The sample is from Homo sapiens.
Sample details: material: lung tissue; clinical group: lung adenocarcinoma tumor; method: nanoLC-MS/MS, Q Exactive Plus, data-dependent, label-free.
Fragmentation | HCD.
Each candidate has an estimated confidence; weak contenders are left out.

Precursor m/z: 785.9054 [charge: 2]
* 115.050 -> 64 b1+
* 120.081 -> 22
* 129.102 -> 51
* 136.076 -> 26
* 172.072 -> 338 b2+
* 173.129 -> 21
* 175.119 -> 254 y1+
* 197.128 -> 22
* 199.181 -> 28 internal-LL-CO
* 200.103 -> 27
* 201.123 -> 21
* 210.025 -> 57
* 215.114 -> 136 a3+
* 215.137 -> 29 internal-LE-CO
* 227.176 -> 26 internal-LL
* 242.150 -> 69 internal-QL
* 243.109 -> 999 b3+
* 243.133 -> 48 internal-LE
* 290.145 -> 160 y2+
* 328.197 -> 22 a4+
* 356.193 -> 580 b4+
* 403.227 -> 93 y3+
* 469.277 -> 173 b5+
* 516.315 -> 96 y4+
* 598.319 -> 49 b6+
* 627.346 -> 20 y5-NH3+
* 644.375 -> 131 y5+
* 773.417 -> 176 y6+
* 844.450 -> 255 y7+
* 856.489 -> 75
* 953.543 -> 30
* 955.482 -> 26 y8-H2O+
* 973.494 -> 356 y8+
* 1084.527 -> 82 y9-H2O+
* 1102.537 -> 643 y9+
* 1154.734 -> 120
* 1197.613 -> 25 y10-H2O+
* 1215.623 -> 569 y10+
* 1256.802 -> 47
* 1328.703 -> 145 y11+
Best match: [Carbamyl]-AGALLEEAEQLLDR
Estimated confidence: 99%
Modified residues: carbamylation on the N-terminus
Calculated monoisotopic mass: 1569.7999 Da
Error: -2.3 ppm
Explained intensity: 92%
Cleavages seen: 13 of 13
From protein: T-complex protein 1 subunit epsilon (CCT5, P48643)
Residues: 113-126
Species: Homo sapiens
Observed mass: 1569.796 Da